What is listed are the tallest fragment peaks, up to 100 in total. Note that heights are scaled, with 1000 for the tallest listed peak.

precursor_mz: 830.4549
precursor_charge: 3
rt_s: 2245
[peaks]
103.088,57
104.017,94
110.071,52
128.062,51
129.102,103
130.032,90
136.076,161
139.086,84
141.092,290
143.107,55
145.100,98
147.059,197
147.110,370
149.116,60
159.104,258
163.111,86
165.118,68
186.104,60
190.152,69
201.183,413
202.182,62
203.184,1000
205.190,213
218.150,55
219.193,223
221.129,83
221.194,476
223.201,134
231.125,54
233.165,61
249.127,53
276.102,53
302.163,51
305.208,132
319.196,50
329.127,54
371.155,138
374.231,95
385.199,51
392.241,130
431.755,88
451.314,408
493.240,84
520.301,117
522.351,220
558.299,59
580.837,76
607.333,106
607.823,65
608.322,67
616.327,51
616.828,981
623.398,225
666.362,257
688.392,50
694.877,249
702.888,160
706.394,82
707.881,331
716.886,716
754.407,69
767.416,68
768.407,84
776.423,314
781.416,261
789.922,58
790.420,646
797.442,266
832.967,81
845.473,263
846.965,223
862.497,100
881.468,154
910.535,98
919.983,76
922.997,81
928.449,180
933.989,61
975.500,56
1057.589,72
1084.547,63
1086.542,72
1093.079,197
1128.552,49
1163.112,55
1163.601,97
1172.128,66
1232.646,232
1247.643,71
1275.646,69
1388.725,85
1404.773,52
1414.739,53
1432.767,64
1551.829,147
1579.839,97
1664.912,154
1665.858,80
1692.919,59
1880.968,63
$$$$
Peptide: [iTRAQ8plex]-SQSVRPGTDVTFIC[Propionamide]TAK[iTRAQ8plex] 0.90
Error: -5.6 ppm | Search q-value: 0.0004 | Observed mass: 2488.343 Da | Residues whose order the peaks leave open: P6-D9
Peak annotations:
mz,ion
616.828,b9(2+)
716.886,b11(2+)
790.420,b12(2+)
451.314,y1
707.881,b11-18(2+)
797.442,y4
845.473,b5-17
781.416,b12-18(2+)
666.362,b10(2+)
1232.646,b9
623.398,y3
846.965,b13(2+)
522.351,y2
1664.912,a13
1551.829,a12
371.155,PGTD internal
392.241,b1
520.301,b2
607.333,b3
862.497,b5
910.535,y5
1579.839,b12
431.755,b5(2+)
706.394,b4
1057.589,y6
608.322,b9-17(2+)
607.823,b9-18(2+)
1432.767,b11
933.989,b14(2+)
1692.919,b13
975.500,b15-18(2+)
1414.739,b11-18
276.102,C[Propionamide]T internal
1404.773,a11
688.392,b4-18

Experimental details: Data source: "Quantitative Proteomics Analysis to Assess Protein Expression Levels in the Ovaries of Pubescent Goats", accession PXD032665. Organism of origin: Capra hircus. The protease here was trypsin. The instrument was Q Exactive HF.